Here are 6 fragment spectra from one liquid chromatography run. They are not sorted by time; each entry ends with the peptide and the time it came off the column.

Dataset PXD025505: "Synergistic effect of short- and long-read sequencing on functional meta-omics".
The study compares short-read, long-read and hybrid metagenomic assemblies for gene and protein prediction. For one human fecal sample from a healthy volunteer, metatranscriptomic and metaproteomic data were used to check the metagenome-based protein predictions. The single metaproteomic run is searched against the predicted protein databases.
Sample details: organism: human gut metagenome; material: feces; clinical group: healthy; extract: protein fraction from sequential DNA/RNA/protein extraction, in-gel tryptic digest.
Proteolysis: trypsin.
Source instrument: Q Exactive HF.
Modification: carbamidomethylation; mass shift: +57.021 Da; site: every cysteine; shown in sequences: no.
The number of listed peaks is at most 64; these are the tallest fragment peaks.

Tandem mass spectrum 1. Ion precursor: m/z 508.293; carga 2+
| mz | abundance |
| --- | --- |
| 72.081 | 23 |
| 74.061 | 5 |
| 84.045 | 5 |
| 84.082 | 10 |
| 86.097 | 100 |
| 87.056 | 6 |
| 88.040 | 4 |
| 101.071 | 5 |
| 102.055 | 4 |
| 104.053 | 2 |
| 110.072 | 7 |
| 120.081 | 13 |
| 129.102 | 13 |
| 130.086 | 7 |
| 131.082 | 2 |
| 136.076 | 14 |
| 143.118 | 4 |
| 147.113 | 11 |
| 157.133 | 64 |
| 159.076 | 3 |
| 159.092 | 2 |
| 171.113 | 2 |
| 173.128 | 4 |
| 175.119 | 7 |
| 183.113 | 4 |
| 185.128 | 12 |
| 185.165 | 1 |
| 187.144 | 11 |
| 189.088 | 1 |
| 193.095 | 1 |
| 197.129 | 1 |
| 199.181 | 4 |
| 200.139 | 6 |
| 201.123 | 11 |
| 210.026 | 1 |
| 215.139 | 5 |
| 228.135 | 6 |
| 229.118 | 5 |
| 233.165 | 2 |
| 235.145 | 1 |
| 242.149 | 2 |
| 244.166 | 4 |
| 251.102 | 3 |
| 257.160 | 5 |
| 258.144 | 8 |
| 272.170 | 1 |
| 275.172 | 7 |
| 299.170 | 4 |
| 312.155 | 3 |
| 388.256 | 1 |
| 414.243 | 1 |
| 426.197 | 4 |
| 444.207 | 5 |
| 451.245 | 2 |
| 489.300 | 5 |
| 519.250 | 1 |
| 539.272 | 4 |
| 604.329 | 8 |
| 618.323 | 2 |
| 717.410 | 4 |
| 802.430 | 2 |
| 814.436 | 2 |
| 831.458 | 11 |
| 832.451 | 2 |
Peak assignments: 74.061 is imm. T | 84.045 is imm. Q-NH3 | 84.082 is imm. K-NH3 | 86.097 is imm. L/I | 87.056 is imm. N | 88.040 is imm. D | 101.071 is imm. Q | 129.102 is y1-H2O | 130.086 is y1-NH3 | 147.113 is y1 | 157.133 is a2 | 185.128 is b2 | 187.144 is TI-CO internal | 197.129 is TI-H2O internal | 200.139 is IN-CO internal | 201.123 is LD-CO internal | 215.139 is TI internal | 228.135 is IN internal | 229.118 is LD internal | 242.149 is IQ internal | 257.160 is y2-H2O | 258.144 is y2-NH3 | 275.172 is y2 | 299.170 is b3 | 388.256 is y3 | 444.207 is NLDT internal | 489.300 is y4 | 604.329 is y5 | 717.410 is y6 | 814.436 is y7-NH3 | 831.458 is y7
Match: AINLDTIQK
Probability: 0.99
Close rivals: -
Elution time: 41.7 minutes

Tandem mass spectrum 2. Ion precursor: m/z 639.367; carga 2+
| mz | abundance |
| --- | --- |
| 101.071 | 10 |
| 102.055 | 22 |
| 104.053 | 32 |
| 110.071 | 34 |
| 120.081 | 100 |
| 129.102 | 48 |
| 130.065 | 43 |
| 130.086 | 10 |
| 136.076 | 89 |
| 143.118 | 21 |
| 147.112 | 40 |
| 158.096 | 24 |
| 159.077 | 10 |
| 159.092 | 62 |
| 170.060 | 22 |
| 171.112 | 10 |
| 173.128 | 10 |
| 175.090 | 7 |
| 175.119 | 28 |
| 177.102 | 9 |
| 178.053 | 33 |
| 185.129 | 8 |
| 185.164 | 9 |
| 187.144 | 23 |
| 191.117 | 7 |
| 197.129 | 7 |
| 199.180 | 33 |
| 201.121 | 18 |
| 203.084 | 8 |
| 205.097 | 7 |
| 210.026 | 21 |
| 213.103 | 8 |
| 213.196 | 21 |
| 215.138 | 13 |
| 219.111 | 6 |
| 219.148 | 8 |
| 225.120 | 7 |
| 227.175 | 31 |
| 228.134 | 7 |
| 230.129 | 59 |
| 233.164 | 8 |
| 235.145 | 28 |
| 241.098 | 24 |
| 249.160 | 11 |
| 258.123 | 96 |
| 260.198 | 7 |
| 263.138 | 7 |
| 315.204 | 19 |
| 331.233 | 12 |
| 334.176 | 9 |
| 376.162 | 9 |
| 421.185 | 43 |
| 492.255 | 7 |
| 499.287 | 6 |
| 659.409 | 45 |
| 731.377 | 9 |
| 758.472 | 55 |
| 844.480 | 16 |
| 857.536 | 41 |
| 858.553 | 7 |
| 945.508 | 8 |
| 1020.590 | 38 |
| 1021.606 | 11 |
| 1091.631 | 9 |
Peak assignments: 129.102 is y1-H2O | 130.086 is y1-NH3 | 136.076 is imm. Y | 147.112 is y1 | 159.077 is SA internal | 159.092 is imm. W | 230.129 is a2 | 235.145 is YV-CO internal | 258.123 is b2 | 260.198 is y2 | 263.138 is YV internal | 331.233 is y3 | 334.176 is AYV internal | 421.185 is b3 | 659.409 is y7 | 758.472 is y8 | 857.536 is y9 | 1020.590 is y10 | 1091.631 is y11
Match: WAYVVGSAIALK
Probability: 0.99
Close rivals: -
Elution time: 72.8 minutes

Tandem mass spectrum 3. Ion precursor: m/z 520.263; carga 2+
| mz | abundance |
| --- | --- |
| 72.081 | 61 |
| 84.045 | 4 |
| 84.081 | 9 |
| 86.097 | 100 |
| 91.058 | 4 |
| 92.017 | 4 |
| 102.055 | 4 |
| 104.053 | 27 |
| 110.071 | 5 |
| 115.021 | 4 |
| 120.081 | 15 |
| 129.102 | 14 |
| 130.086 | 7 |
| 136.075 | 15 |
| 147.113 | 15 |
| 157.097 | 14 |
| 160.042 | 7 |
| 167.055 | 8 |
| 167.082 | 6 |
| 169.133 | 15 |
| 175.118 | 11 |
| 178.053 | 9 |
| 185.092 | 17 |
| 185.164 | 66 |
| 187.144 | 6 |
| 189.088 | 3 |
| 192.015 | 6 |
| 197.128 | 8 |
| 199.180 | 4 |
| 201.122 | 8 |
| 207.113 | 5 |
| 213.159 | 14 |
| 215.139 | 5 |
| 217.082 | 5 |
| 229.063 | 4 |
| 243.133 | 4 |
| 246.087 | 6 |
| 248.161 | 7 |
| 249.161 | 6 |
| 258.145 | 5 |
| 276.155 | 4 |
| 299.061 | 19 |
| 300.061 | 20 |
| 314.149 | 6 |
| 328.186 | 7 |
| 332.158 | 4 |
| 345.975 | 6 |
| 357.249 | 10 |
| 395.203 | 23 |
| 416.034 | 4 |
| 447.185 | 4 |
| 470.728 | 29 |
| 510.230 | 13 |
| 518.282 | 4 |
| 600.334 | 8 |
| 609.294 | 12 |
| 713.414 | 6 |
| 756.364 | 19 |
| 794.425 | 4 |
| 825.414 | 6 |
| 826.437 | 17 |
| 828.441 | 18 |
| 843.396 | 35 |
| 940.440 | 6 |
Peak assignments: 84.045 is imm. E-H2O | 84.081 is imm. K-NH3 | 86.097 is imm. L/I | 102.055 is imm. E | 104.053 is imm. M | 129.102 is y1-H2O | 130.086 is y1-NH3 | 136.075 is imm. Y | 147.113 is y1 | 229.063 is b2-NH3 | 246.087 is b2 | 258.145 is y2-H2O | 276.155 is y2 | 518.282 is y4 | 794.425 is y6
Match: MNYLEIEK
Probability: 0.98
Close rivals: -
Elution time: 49.2 minutes

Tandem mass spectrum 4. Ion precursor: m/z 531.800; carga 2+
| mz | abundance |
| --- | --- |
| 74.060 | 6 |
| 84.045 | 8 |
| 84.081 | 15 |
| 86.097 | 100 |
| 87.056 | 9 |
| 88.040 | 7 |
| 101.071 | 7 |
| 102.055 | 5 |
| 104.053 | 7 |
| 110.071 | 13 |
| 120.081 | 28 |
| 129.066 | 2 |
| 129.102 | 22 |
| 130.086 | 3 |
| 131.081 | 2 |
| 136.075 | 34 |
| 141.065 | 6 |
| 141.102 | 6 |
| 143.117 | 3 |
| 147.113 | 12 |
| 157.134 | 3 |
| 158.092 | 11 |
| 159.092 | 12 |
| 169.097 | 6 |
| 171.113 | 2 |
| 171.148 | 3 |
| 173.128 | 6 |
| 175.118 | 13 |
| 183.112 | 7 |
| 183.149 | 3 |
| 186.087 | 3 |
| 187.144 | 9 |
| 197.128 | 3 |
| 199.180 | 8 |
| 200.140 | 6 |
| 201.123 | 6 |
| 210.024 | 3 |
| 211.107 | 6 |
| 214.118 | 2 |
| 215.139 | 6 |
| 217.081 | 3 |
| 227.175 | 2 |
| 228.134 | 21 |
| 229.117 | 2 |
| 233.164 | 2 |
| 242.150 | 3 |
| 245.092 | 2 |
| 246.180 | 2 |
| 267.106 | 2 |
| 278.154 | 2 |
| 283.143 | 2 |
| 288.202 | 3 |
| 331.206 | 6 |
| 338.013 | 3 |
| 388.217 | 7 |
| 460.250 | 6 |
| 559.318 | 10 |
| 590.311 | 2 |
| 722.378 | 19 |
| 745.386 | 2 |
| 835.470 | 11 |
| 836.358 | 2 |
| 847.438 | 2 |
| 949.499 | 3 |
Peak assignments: 84.045 is imm. E-H2O | 86.097 is imm. L/I | 87.056 is imm. N | 102.055 is imm. E | 136.075 is imm. Y | 158.092 is y1-NH3 | 175.118 is y1 | 200.140 is a2 | 201.123 is VE-CO internal | 211.107 is b2-NH3 | 228.134 is b2 | 229.117 is VE internal | 331.206 is y3 | 460.250 is y4 | 559.318 is y5 | 722.378 is y6 | 835.470 is y7 | 949.499 is y8
Match: INIYVEGVR
Probability: 0.99
Close rivals: -
Elution time: 51.1 minutes

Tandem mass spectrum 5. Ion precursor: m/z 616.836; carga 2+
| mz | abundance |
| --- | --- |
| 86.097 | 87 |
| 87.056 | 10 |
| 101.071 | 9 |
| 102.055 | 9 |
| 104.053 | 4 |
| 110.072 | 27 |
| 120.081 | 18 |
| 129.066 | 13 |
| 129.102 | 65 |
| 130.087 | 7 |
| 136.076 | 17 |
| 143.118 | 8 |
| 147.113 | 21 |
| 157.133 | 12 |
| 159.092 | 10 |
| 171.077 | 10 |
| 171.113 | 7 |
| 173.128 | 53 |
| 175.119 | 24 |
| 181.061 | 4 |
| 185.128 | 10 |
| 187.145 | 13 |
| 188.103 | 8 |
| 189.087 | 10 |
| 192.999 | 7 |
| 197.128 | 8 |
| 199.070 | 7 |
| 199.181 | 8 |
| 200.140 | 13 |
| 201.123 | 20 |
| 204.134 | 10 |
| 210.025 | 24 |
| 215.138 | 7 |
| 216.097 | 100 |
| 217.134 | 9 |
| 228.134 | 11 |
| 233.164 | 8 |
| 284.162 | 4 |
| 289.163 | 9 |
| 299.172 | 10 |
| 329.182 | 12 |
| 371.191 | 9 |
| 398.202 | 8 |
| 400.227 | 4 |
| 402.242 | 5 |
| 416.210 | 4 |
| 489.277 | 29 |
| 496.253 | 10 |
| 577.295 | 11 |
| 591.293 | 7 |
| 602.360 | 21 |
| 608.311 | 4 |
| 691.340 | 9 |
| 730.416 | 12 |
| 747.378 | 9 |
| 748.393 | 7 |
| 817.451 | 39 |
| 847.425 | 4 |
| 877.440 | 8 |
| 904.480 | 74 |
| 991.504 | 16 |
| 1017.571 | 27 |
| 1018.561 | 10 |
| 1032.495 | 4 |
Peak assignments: 86.097 is imm. L/I | 87.056 is imm. N | 101.071 is imm. Q | 173.128 is LS-CO internal | 175.119 is y1 | 188.103 is a2 | 199.070 is b2-NH3 | 200.140 is NL-CO internal | 201.123 is LS internal | 216.097 is b2 | 228.134 is NL internal | 289.163 is y2 | 329.182 is b3 | 398.202 is b4-H2O | 400.227 is y7-H2O^2 | 402.242 is y3 | 416.210 is b4 | 489.277 is y4 | 602.360 is y5 | 608.311 is prec-NH3^2 | 730.416 is y6 | 817.451 is y7 | 904.480 is y8 | 1017.571 is y9
Match: TNLSSQISLNR
Probability: 0.99
Close rivals: -
Elution time: 42.3 minutes

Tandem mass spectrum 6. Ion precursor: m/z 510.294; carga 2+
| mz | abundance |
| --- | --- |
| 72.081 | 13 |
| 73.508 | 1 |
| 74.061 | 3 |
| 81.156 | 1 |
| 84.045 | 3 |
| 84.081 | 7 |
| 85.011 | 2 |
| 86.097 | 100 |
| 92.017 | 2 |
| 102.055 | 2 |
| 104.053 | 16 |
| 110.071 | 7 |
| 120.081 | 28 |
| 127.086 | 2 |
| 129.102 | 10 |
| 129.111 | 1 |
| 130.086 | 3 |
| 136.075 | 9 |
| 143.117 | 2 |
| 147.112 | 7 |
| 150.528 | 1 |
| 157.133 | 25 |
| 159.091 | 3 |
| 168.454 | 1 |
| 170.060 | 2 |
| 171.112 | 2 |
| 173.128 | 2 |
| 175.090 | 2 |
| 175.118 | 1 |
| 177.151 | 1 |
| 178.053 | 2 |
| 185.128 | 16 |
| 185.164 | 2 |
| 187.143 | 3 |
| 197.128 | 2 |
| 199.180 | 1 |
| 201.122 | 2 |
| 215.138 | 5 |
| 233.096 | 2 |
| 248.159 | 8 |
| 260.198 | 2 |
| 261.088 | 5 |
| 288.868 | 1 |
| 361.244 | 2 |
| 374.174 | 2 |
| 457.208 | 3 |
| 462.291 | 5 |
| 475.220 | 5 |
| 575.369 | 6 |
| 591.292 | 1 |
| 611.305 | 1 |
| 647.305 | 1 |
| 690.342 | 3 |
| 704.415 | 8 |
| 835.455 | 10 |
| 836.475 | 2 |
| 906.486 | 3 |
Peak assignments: 74.061 is imm. T | 84.045 is imm. E-H2O | 84.081 is imm. K-NH3 | 86.097 is imm. L/I | 102.055 is imm. E | 104.053 is imm. M | 129.102 is y1-H2O | 130.086 is y1-NH3 | 147.112 is y1 | 157.133 is a2 | 185.128 is b2 | 187.143 is LT-CO internal | 197.128 is LT-H2O internal | 215.138 is LT internal | 233.096 is ME-CO internal | 248.159 is y2 | 261.088 is ME internal | 361.244 is y3 | 374.174 is MEL internal | 462.291 is y4 | 475.220 is MELT internal | 575.369 is y5 | 704.415 is y6 | 835.455 is y7 | 906.486 is y8
Match: LAMELTITK
Probability: 0.99
Close rivals: -
Elution time: 55.5 minutes